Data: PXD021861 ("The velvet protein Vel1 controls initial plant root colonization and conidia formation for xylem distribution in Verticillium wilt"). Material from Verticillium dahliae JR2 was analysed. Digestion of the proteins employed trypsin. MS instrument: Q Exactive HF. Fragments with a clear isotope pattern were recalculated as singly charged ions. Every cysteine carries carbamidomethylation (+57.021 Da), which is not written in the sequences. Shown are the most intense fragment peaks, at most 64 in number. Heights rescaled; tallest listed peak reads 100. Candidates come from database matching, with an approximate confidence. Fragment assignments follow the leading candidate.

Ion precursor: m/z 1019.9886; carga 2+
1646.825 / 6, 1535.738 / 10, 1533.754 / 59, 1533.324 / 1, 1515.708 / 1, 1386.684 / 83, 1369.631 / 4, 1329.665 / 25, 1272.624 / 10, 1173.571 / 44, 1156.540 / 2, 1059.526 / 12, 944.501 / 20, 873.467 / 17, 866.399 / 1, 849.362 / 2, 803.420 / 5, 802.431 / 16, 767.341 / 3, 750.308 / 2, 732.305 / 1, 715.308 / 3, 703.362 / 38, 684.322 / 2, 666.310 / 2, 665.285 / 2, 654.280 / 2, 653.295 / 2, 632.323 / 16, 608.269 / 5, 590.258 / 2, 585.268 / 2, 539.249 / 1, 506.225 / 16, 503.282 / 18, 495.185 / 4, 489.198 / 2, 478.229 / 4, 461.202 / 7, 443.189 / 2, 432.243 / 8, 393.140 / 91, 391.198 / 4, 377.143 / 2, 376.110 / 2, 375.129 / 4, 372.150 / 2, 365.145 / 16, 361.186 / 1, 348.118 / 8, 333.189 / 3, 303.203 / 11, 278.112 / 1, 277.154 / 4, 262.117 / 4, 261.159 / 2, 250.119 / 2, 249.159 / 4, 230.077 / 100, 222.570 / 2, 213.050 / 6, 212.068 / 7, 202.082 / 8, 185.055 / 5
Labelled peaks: 230.077: b2 | 393.140: b3 | 1386.684: y15 | 1533.754: y16 | 1173.571: y12 | 703.362: y7 | 1329.665: y14 | 944.501: y10 | 503.282: y5 | 873.467: y9 | 365.145: a3 | 632.323: y6 | 802.431: y8 | 506.225: b4 | 1059.526: y11 | 303.203: y3 | 432.243: y4 | 202.082: a2 | 212.068: b2-H2O | 213.050: b2-NH3 | 1646.825: y17 | 249.159: int YL-CO | 478.229: a4 | 262.117: int FGG | 391.198: int NYL | 277.154: int YL | 375.129: b3-H2O | 767.341: b7 | 653.295: b5 | 250.119: int NY-CO | 372.150: int NDAA | 261.159: int LF | 750.308: b7-NH3 | 376.110: b3-NH3 | 489.198: b4-NH3 | 1156.540: y12-NH3 | 361.186: int FGGV | 278.112: int NY | 866.399: b8
Shortlist:
  DNYLFGGVNDAAVAEAEGVK 0.99
Chemical formula: C89H135N23O32
Calculated monoisotopic mass: 2037.9643 Da
Error: -0.8 ppm
Cleavages seen: 16 of 19
Neutral mass: 2037.963 Da
Order not fixed by the main ion series: D1-N2, G18-K20